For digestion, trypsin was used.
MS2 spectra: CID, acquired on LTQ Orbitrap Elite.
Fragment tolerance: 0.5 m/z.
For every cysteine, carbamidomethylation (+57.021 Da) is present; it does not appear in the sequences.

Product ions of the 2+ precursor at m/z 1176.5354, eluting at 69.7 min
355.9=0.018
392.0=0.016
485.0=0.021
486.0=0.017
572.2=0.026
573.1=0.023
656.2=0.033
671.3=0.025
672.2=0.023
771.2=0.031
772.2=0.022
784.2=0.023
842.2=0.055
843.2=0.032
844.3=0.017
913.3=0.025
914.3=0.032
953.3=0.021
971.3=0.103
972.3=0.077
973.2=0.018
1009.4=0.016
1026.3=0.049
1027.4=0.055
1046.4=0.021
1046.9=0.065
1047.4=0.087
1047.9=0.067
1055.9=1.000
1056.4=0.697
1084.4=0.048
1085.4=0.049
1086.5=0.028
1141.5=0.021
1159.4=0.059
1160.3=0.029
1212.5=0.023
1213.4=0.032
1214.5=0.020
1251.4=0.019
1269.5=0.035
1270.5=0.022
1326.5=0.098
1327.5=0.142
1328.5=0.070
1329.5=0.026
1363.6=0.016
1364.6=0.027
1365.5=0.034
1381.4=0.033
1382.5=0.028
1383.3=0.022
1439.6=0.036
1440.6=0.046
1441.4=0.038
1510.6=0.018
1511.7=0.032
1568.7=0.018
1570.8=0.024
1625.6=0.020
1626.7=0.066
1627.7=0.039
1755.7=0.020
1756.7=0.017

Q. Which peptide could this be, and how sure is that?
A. EIPEEEGEINQIEADTYASSK
Reliability: 0.99
Not ruled out: none found

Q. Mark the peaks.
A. {"y19²⁺": 1055.9, "y9": 971.3, "y12": 1326.5, "y19-NH3²⁺": 1047.4, "y9 13C": 972.3, "y8": 842.2, "b9": 1026.3, "y10": 1084.4, "y13": 1439.6, "y6": 656.2, "b12": 1381.4, "y8 13C": 843.2, "y7": 771.2, "b12 13C": 1382.5, "b12-NH3": 1364.6, "b8": 913.3, "y11": 1212.5, "b7": 784.2, "y9-H2O": 953.3, "y19-H2O²⁺": 1046.4, "y15": 1625.6, "b11-NH3": 1251.4, "b13": 1510.6, "y4": 392.0}

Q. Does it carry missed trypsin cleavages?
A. It has none.

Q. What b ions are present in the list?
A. b7, b8, b9, b12 and b13.

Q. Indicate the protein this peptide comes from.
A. Acetoin utilization protein (A4A59_28725, A0A154IDT2, Rhizobium leguminosarum), residues 70 to 90; the same sequence is also encoded elsewhere (other genes: 12).

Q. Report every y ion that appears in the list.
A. y4, y6, y7, y8, y9, y10, y11, y12, y13, y15 and y19.